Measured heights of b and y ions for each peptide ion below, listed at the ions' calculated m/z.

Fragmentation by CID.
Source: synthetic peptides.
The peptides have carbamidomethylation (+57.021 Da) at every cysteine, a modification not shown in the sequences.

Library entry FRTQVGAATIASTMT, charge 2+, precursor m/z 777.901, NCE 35
251.11, Intensität 66 [y2] | 304.18, Intensität 44 [b2] | 352.15, Intensität 44 [y3] | 405.22, Intensität 22 [b3] | 416.23, Intensität 11 [b8²⁺] |
439.19, Intensität 66 [y4] | 466.75, Intensität 22 [b9²⁺] | 510.22, Intensität 132 [y5] | 523.29, Intensität 55 [b10²⁺] | 533.28, Intensität 110 [b4] |
558.81, Intensität 132 [b11²⁺] | 602.33, Intensität 121 [b12²⁺] | 623.31, Intensität 121 [y6] | 632.35, Intensität 285 [b5] | 652.85, Intensität 220 [b13²⁺] |
689.37, Intensität 318 [b6] | 704.37, Intensität 187 [y14²⁺] | 718.37, Intensität 999 [b14²⁺] | 724.35, Intensität 230 [y7] | 760.41, Intensität 922 [b7] |
795.39, Intensität 22 [y8] | 831.45, Intensität 274 [b8] | 866.43, Intensität 11 [y9] | 923.45, Intensität 99 [y10] | 932.49, Intensität 176 [b9] |
1022.52, Intensität 44 [y11] | 1045.58, Intensität 670 [b10] | 1116.62, Intensität 428 [b11] | 1150.58, Intensität 22 [y12] | 1203.65, Intensität 187 [b12] |
1251.62, Intensität 44 [y13] | 1304.70, Intensität 154 [b13]

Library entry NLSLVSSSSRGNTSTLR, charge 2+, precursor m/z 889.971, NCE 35
288.20, Intensität 42 [y2] | 315.17, Intensität 83 [b3] | 389.25, Intensität 125 [y3] | 428.25, Intensität 83 [b4] | 452.75, Intensität 83 [y8²⁺] |
476.28, Intensität 125 [y4] | 496.27, Intensität 83 [y9²⁺] | 527.32, Intensität 125 [b5] | 539.78, Intensität 83 [y10²⁺] | 577.33, Intensität 166 [y5] |
583.30, Intensität 125 [y11²⁺] | 614.35, Intensität 83 [b6] | 626.82, Intensität 83 [y12²⁺] | 652.33, Intensität 42 [b13²⁺] | 676.35, Intensität 166 [y13²⁺] |
691.37, Intensität 125 [y6] | 695.85, Intensität 42 [b14²⁺] | 701.38, Intensität 83 [b7] | 732.89, Intensität 208 [y14²⁺] | 746.37, Intensität 42 [b15²⁺] |
748.39, Intensität 999 [y7] | 776.41, Intensität 291 [y15²⁺] | 788.41, Intensität 42 [b8] | 802.92, Intensität 83 [b16²⁺] | 832.95, Intensität 250 [y16²⁺] |
875.45, Intensität 958 [b9] | 904.50, Intensität 83 [y8] | 991.53, Intensität 42 [y9] | 1031.55, Intensität 416 [b10] | 1078.56, Intensität 83 [y10] |
1088.57, Intensität 125 [b11] | 1165.59, Intensität 42 [y11] | 1202.61, Intensität 208 [b12] | 1252.62, Intensität 83 [y12] | 1303.66, Intensität 125 [b13] |
1390.69, Intensität 125 [b14] | 1491.74, Intensität 166 [b15] | 1604.82, Intensität 583 [b16]

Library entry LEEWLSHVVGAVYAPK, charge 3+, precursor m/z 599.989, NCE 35
243.13, Intensität 120 [b2] | 244.17, Intensität 30 [y2] | 289.17, Intensität 10 [y5²⁺] | 315.20, Intensität 20 [y3] | 372.18, Intensität 40 [b3] |
402.73, Intensität 20 [y8²⁺] | 448.22, Intensität 20 [b7²⁺] | 478.27, Intensität 70 [y4] | 497.75, Intensität 130 [b8²⁺] | 520.80, Intensität 40 [y10²⁺] |
547.29, Intensität 240 [b9²⁺] | 558.26, Intensität 30 [b4] | 564.31, Intensität 110 [y11²⁺] | 575.80, Intensität 40 [b10²⁺] | 577.33, Intensität 60 [y5] |
611.32, Intensität 20 [b11²⁺] | 620.86, Intensität 100 [y12²⁺] | 648.37, Intensität 50 [y6] | 660.85, Intensität 40 [b12²⁺] | 671.34, Intensität 30 [b5] |
705.39, Intensität 480 [y7] | 713.90, Intensität 170 [y13²⁺] | 742.38, Intensität 30 [b13²⁺] | 758.37, Intensität 20 [b6] | 778.42, Intensität 999 [y14²⁺] |
804.46, Intensität 80 [y8] | 842.94, Intensität 170 [y15²⁺] | 895.43, Intensität 30 [b7] | 903.53, Intensität 20 [y9] | 994.50, Intensität 100 [b8] |
1093.57, Intensität 20 [b9]

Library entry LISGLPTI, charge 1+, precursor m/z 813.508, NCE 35
233.15, Intensität 10 [y2] | 330.20, Intensität 999 [y3] | 371.23, Intensität 280 [b4] | 443.29, Intensität 40 [y4] | 484.31, Intensität 869 [b5] |
500.31, Intensität 40 [y5] | 581.37, Intensität 60 [b6] | 587.34, Intensität 180 [y6] | 682.41, Intensität 270 [b7] | 700.42, Intensität 40 [y7]

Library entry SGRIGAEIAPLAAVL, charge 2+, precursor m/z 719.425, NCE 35
231.17, Intensität 10 [y2] | 533.31, Intensität 10 [b11²⁺] | 583.38, Intensität 140 [y6] | 604.34, Intensität 579 [b13²⁺] | 654.42, Intensität 999 [y7] |
671.35, Intensität 20 [b7] | 784.43, Intensität 70 [b8] | 855.47, Intensität 170 [b9] | 1065.61, Intensität 30 [b11] | 1136.64, Intensität 40 [b12] |
1137.69, Intensität 20 [y12] | 1207.68, Intensität 70 [b13]

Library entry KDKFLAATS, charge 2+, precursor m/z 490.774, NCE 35
207.10, Intensität 160 [y2] | 244.13, Intensität 60 [b2] | 260.15, Intensität 40 [b4²⁺] | 278.13, Intensität 20 [y3] | 349.17, Intensität 30 [y4] |
352.21, Intensität 20 [b6²⁺] | 372.22, Intensität 80 [b3] | 387.73, Intensität 80 [b7²⁺] | 426.73, Intensität 20 [y8²⁺] | 438.25, Intensität 999 [b8²⁺] |
462.26, Intensität 759 [y5] | 519.29, Intensität 30 [b4] | 609.32, Intensität 50 [y6] | 632.38, Intensität 220 [b5] | 703.41, Intensität 320 [b6] |
737.42, Intensität 90 [y7] | 774.45, Intensität 410 [b7] | 852.45, Intensität 290 [y8] | 875.50, Intensität 80 [b8]

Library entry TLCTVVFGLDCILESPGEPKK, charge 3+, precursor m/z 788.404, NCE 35
372.26, Intensität 20 [y3] | 375.17, Intensität 20 [b3] | 558.32, Intensität 20 [y5] | 575.29, Intensität 30 [b5] | 629.33, Intensität 10 [y11²⁺] |
655.38, Intensität 10 [y6] | 674.35, Intensität 30 [b6] | 686.84, Intensität 30 [y12²⁺] | 742.41, Intensität 20 [y7] | 743.38, Intensität 40 [y13²⁺] |
771.90, Intensität 200 [y14²⁺] | 821.42, Intensität 20 [b7] | 845.43, Intensität 240 [y15²⁺] | 894.96, Intensität 579 [y16²⁺] | 944.50, Intensität 180 [y17²⁺] |
995.02, Intensität 380 [y18²⁺] | 1075.04, Intensität 999 [y19²⁺]

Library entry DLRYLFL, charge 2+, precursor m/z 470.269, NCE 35
229.12, Intensität 30 [b2] | 279.17, Intensität 579 [y2] | 331.19, Intensität 80 [b5²⁺] | 356.21, Intensität 30 [y5²⁺] | 385.22, Intensität 120 [b3] |
392.25, Intensität 869 [y3] | 404.72, Intensität 310 [b6²⁺] | 412.76, Intensität 40 [y6²⁺] | 548.28, Intensität 30 [b4] | 555.32, Intensität 70 [y4] |
661.37, Intensität 779 [b5] | 711.42, Intensität 110 [y5] | 808.44, Intensität 999 [b6]

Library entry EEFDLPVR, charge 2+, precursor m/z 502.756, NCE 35
175.12, Intensität 50 [y1] | 259.09, Intensität 30 [b2] | 274.19, Intensität 20 [y2] | 371.24, Intensität 999 [y3] | 373.71, Intensität 130 [y6²⁺] |
406.16, Intensität 10 [b3] | 438.23, Intensität 10 [y7²⁺] | 484.32, Intensität 280 [y4] | 599.35, Intensität 120 [y5] | 634.27, Intensität 20 [b5] |
746.42, Intensität 100 [y6]

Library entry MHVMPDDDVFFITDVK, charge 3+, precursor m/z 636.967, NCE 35
246.18, Intensität 130 [y2] | 269.11, Intensität 10 [b2] | 288.17, Intensität 30 [y5²⁺] | 298.64, Intensität 10 [b5²⁺] | 361.21, Intensität 320 [y3] |
368.18, Intensität 30 [b3] | 413.66, Intensität 20 [b7²⁺] | 435.24, Intensität 400 [y7²⁺] | 462.26, Intensität 380 [y4] | 471.18, Intensität 150 [b8²⁺] |
484.78, Intensität 100 [y8²⁺] | 499.22, Intensität 50 [b4] | 520.71, Intensität 579 [b9²⁺] | 542.29, Intensität 50 [y9²⁺] | 575.34, Intensität 539 [y5] |
594.25, Intensität 979 [b10²⁺] | 596.27, Intensität 50 [b5] | 599.80, Intensität 70 [y10²⁺] | 657.32, Intensität 20 [y11²⁺] | 667.78, Intensität 569 [b11²⁺] |
705.84, Intensität 40 [y12²⁺] | 711.30, Intensität 40 [b6] | 722.41, Intensität 729 [y6] | 724.32, Intensität 549 [b12²⁺] | 771.36, Intensität 20 [y13²⁺] |
774.85, Intensität 779 [b13²⁺] | 820.90, Intensität 30 [y14²⁺] | 826.32, Intensität 50 [b7] | 832.36, Intensität 280 [b14²⁺] | 869.48, Intensität 999 [y7] |
881.89, Intensität 539 [b15²⁺] | 889.43, Intensität 30 [y15²⁺] | 941.35, Intensität 390 [b8] | 968.55, Intensität 30 [y8] | 1040.42, Intensität 500 [b9] |
1187.49, Intensität 60 [b10]

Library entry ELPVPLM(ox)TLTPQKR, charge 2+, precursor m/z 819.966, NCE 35
340.19, Intensität 29 [b3] | 439.26, Intensität 29 [b4] | 495.77, Intensität 14 [y8²⁺] | 528.33, Intensität 185 [y4] | 600.84, Intensität 828 [y10²⁺] |
629.37, Intensität 128 [y5] | 698.90, Intensität 999 [y12²⁺] | 742.46, Intensität 29 [y6] | 755.44, Intensität 128 [y13²⁺] | 796.43, Intensität 29 [b7] |
843.50, Intensität 71 [y7] | 990.54, Intensität 43 [y8] | 1010.56, Intensität 29 [b9] | 1103.62, Intensität 14 [y9] | 1111.61, Intensität 43 [b10] |
1200.68, Intensität 442 [y10] | 1299.75, Intensität 14 [y11] | 1396.80, Intensität 43 [y12] | 1464.81, Intensität 29 [b13]

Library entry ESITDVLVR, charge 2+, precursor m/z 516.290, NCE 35
175.12, Intensität 250 [y1] | 217.08, Intensität 40 [b2] | 274.19, Intensität 460 [y2] | 330.17, Intensität 20 [b3] | 351.71, Intensität 40 [y6²⁺] |
387.27, Intensität 999 [y3] | 408.25, Intensität 100 [y7²⁺] | 431.21, Intensität 30 [b4] | 486.34, Intensität 340 [y4] | 546.24, Intensität 10 [b5] |
601.37, Intensität 430 [y5] | 645.31, Intensität 20 [b6] | 702.41, Intensität 440 [y6] | 758.39, Intensität 30 [b7] | 815.50, Intensität 70 [y7] |
857.46, Intensität 20 [b8]

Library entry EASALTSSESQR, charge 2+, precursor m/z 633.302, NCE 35
288.12, Intensität 20 [b3] | 303.18, Intensität 40 [y2] | 359.16, Intensität 40 [b4] | 390.21, Intensität 180 [y3] | 454.23, Intensität 230 [y8²⁺] |
472.24, Intensität 160 [b5] | 519.25, Intensität 150 [y4] | 533.26, Intensität 120 [y10²⁺] | 568.78, Intensität 10 [y11²⁺] | 573.29, Intensität 100 [b6] |
606.28, Intensität 599 [y5] | 660.32, Intensität 50 [b7] | 693.32, Intensität 639 [y6] | 747.35, Intensität 30 [b8] | 794.36, Intensität 999 [y7] |
876.39, Intensität 50 [b9] | 907.45, Intensität 250 [y8] | 963.43, Intensität 20 [b10] | 978.49, Intensität 70 [y9] | 1065.52, Intensität 60 [y10] |
1091.49, Intensität 30 [b11]

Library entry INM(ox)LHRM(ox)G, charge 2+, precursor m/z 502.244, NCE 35
223.07, Intensität 74 [y2] | 228.13, Intensität 148 [b2] | 315.16, Intensität 111 [y5²⁺] | 375.17, Intensität 333 [b3] | 379.18, Intensität 703 [y3] |
388.68, Intensität 407 [y6²⁺] | 391.21, Intensität 296 [b6²⁺] | 445.70, Intensität 999 [y7²⁺] | 464.73, Intensität 370 [b7²⁺] | 488.25, Intensität 222 [b4] |
516.23, Intensität 518 [y4] | 625.31, Intensität 444 [b5] | 629.32, Intensität 407 [y5] | 776.35, Intensität 148 [y6] | 781.41, Intensität 74 [b6]